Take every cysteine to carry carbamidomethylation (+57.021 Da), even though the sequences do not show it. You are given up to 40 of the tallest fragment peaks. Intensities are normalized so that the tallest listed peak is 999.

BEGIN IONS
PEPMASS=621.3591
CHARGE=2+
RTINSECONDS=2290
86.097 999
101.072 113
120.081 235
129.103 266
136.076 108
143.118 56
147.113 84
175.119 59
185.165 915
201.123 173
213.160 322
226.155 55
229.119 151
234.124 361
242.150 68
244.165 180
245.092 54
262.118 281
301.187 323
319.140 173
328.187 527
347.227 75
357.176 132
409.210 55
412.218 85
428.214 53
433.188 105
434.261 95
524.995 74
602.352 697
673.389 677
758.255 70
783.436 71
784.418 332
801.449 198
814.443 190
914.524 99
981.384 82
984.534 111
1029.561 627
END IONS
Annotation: imm L/I at 86.097 | imm Q at 101.072 | y1-H2O at 129.103 | y1 at 147.113 | a2 at 185.165 | int TV at 201.123 | b2 at 213.160 | int ID at 229.119 | int LQ at 242.150 | b3 at 328.187 | y3 at 347.227 | int DLQ at 357.176 | int DLQA at 428.214 | y4 at 434.261 | y6 at 602.352 | y7 at 673.389 | y8-H2O at 783.436 | y8-NH3 at 784.418 | y8 at 801.449 | y9 at 914.524 | y10 at 1029.561
Best hit: VIDLQAPASTVK (firm, 99%)
Modifications: none
Formula: C55H96N14O18
Share of listed intensity explained: 72%
Backbone bonds with an ion: 8 of 11
Order not fixed by the main ion series: V1-I2, P7-A8, T10-V11

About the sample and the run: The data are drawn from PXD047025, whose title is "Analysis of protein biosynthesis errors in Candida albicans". Derived from Candida albicans. Conditions of this sample: strain: T0; genotype: wild type; material: cells; medium: YPD; time: exponential phase (OD 1.0-1.5). Digestion of the proteins employed trypsin. Source instrument: Q Exactive.